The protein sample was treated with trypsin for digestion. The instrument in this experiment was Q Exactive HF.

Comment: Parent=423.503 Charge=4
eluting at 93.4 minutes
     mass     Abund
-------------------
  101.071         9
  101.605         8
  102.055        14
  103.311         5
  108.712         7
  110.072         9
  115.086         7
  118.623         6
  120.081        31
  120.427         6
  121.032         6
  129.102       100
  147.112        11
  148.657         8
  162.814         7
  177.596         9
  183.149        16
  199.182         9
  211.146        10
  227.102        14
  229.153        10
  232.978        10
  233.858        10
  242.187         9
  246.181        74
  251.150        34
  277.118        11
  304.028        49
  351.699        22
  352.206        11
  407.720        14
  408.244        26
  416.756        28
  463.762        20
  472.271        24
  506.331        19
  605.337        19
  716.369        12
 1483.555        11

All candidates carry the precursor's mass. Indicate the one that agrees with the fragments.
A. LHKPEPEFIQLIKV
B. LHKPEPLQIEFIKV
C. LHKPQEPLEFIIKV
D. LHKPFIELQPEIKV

B fits best. Matches among the b and y ions: 4 for A, 7 for B, 3 for C and 2 for D.

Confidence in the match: very high
Matched peaks: [(101.071, "Q immonium"), (102.055, "E immonium"), (110.072, "H immonium"), (120.081, "F immonium"), (183.149, "PL-CO internal"), (211.146, "PL internal"), (227.102, "PE internal"), (229.153, "y2-NH3+"), (242.187, "IK internal"), (246.181, "y2+"), (251.150, "b2+"), (277.118, "EF internal"), (351.699, "b6++"), (408.244, "b7++"), (463.762, "b8-NH3++"), (472.271, "b8++"), (506.331, "y4+"), (605.337, "b5+")]